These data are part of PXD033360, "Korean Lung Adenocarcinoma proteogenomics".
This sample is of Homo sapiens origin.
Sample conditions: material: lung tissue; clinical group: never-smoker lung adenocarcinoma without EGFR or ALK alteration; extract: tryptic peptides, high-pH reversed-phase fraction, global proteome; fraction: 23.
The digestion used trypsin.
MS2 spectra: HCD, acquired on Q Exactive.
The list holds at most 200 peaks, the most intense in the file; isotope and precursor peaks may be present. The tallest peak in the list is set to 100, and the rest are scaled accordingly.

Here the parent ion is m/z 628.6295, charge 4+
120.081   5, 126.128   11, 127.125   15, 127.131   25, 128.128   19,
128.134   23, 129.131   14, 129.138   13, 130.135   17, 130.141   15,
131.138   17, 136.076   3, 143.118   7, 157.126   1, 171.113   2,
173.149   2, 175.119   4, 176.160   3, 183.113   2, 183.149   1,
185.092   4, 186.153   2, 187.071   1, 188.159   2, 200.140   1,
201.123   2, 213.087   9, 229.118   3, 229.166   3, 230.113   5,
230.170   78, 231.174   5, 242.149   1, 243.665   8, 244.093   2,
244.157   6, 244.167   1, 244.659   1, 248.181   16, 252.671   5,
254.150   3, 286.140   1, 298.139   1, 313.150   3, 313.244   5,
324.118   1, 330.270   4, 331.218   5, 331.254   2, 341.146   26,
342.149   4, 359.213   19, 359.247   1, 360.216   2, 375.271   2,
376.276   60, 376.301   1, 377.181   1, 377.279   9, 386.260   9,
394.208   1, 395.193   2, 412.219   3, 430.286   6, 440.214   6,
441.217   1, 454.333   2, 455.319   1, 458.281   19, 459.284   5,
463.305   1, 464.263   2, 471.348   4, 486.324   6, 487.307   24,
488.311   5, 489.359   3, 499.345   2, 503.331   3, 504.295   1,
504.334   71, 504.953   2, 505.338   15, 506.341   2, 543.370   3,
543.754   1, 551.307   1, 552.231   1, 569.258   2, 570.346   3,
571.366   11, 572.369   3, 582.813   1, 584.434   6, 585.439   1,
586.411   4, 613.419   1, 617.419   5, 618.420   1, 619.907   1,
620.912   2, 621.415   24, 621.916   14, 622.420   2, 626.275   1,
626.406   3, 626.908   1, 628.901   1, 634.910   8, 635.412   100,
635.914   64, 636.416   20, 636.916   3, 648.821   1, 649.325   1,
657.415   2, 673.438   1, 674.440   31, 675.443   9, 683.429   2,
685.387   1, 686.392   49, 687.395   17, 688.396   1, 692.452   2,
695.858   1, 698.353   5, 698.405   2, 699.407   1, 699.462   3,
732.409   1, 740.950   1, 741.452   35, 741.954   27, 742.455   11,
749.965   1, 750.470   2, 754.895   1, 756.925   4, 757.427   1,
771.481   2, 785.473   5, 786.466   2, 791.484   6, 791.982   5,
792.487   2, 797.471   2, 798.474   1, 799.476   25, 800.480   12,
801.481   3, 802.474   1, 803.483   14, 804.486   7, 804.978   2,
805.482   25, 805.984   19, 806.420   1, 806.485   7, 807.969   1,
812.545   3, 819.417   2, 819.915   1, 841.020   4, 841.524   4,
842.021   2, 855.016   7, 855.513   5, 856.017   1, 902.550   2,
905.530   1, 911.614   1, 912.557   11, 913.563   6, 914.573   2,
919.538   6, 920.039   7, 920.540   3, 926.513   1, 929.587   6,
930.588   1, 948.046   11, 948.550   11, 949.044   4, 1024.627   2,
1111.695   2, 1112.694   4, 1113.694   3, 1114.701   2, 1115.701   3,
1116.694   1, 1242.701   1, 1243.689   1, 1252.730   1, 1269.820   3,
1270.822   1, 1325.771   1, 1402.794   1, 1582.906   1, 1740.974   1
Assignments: tag reporter = 126.128 | tag reporter = 127.125 | tag reporter = 127.131 | tag reporter = 128.128 | tag reporter = 128.134 | tag reporter = 129.131 | tag reporter = 129.138 | tag reporter = 130.135 | tag reporter = 130.141 | tag reporter = 131.138 | internal-GI-CO = 143.118 | internal-GI = 171.113 | internal-PD-CO = 185.092 | internal-EG = 187.071 | internal-ID-CO = 201.123 | internal-PD = 213.087 | internal-ID = 229.118 | intact tag = 230.170 | intact tag M+1 = 231.174 | internal-IQ = 242.149 | internal-DQ = 244.093 | y2-NH3 2+ = 244.157 | y2-NH3 2+ M+1 = 244.659 | y2 2+ = 252.671 | internal-VEG = 286.140 | a1 = 331.218 | internal-PDQ = 341.146 | internal-PDQ M+1 = 342.149 | b1 = 359.213 | y1-NH3 = 359.247 | b1 M+1 = 360.216 | y1 = 376.276 | y1 M+1 = 377.279 | a2 = 430.286 | internal-PDQV = 440.214 | internal-PDQV M+1 = 441.217 | internal-K[TMT6plex]P = 455.319 | b2 = 458.281 | b2 M+1 = 459.284 | internal-LK[TMT6plex] = 471.348 | y2-H2O = 486.324 | y2-NH3 = 487.307 | y2-NH3 M+1 = 488.311 | y2 = 504.334 | y2 M+1 = 505.338 | y2 M+2 = 506.341 | a3 = 543.370 | internal-PDQVE = 569.258 | internal-K[TMT6plex]PD = 570.346 | b3 = 571.366 | b3 M+1 = 572.369 | internal-LLK[TMT6plex] = 584.434 | internal-LLK[TMT6plex] M+1 = 585.439 | y3 = 617.419 | y3 M+1 = 618.420 | internal-PDQVEG = 626.275 | b7-H2O 2+ = 626.406 | b7-H2O 2+ M+1 = 626.908 | b7 2+ = 635.412 | b7 2+ M+1 = 635.914 | b7 2+ M+2 = 636.416 | b7 2+ M+3 = 636.916 | y4-NH3 = 657.415 | y4 = 674.440 | y4 M+1 = 675.443 | internal-LK[TMT6plex]PD = 683.429 | b4 = 686.392 | b4 M+1 = 687.395 | b4 M+2 = 688.396 | internal-K[TMT6plex]PDQ = 698.405 | internal-K[TMT6plex]PDQ M+1 = 699.407 | internal-DLLK[TMT6plex] = 699.462 | b9 2+ = 741.452 | b9 2+ M+1 = 741.954 | b9 2+ M+2 = 742.455 | a5 = 771.481 | y5-H2O = 785.473 | b5 = 799.476 | b5 M+1 = 800.480 | b5 M+2 = 801.481 | y5 = 803.483 | y5 M+1 = 804.486 | b10 2+ = 805.482 | b10 2+ M+1 = 805.984 | b10 2+ M+2 = 806.485 | b11 2+ = 855.016 | b11 2+ M+1 = 855.513 | b11 2+ M+2 = 856.017 | y6 = 902.550 | b6 = 912.557 | b6 M+1 = 913.563 | b6 M+2 = 914.573 | b12 2+ = 919.538 | b12 2+ M+1 = 920.039 | b12 2+ M+2 = 920.540 | b13 2+ = 948.046 | b13 2+ M+1 = 948.550 | b13 2+ M+2 = 949.044 | b7 = 1269.820 | b7 M+1 = 1270.822 | y10-NH3 = 1582.906
Peptide call: [TMT6plex]-EVIDLLK[TMT6plex]PDQVEGIQK[TMT6plex], very strong, 99%
Error: -1.6 ppm; Explained intensity: 82%; Bond coverage: 14 of 15; Measured neutral mass: 2510.489 Da